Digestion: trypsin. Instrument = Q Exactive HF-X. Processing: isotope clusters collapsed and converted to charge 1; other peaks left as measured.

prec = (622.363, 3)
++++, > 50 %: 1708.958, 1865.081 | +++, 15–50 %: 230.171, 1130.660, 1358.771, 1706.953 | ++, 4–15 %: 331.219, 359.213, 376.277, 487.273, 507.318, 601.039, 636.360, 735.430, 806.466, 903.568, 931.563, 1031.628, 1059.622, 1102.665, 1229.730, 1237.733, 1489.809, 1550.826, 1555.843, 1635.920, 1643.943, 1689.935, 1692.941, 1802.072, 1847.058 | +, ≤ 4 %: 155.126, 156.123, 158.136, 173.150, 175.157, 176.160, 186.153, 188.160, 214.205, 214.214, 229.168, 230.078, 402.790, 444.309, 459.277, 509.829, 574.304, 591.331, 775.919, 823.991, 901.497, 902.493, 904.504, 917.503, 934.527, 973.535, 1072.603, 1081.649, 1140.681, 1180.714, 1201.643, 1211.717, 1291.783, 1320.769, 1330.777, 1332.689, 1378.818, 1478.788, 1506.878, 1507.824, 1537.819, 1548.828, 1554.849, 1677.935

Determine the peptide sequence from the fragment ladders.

The precursor appears at m/z 622.363 with charge 3+; its neutral mass is 1864.067 Da.

y series read C-terminus first; origin at water plus a proton (19.018):
y1 376.277: +357.259 = K(+229.16)
y2 507.318: +131.041 = M
y3 636.360: +129.042 = E
y4 735.430: +99.070 = V
y5 806.466: +71.036 = A
y6 934.527: +128.061 = Q
y7 1291.783: +357.256 = K(+229.16)
y8 1378.818: +87.035 = S
y9 1506.878: +128.060 = Q
MH+ minus the last y ion: 358.20 = E with the terminal +229.16

Starting from a proton (1.007), the b series reads from the N-terminus:
b1 359.213: +358.206 = E with the terminal +229.16
b2 487.273: +128.060 = Q
b3 574.304: +87.031 = S
b4 931.563: +357.259 = K(+229.16)
b5 1059.622: +128.059 = Q
b6 1130.660: +71.038 = A
b7 1229.730: +99.070 = V
b8 1358.771: +129.041 = E
b9 1489.809: +131.038 = M
Gap between the last b ion and the whole peptide (MH+, less water): 357.25 = K(+229.16)

Matched peptide: [TMT6plex]-EQSK[TMT6plex]QAVEMK[TMT6plex]. Calculated mass: 1864.070 Da.

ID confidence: near certain
Ion assignments: 376.277 -> y1, 507.318 -> y2, 636.360 -> y3, 735.430 -> y4, 806.466 -> y5, 934.527 -> y6, 1291.783 -> y7, 1378.818 -> y8, 1506.878 -> y9, 359.213 -> b1, 487.273 -> b2, 574.304 -> b3, 931.563 -> b4, 1059.622 -> b5, 1130.660 -> b6, 1229.730 -> b7, 1358.771 -> b8, 1489.809 -> b9, 917.503 -> y6-NH3, 1211.717 -> b7-H2O, 331.219 -> a1, 459.277 -> a2, 903.568 -> a4, 1031.628 -> a5, 1102.665 -> a6, 1330.777 -> a8, 1865.081 -> parent, 230.171 -> whole tag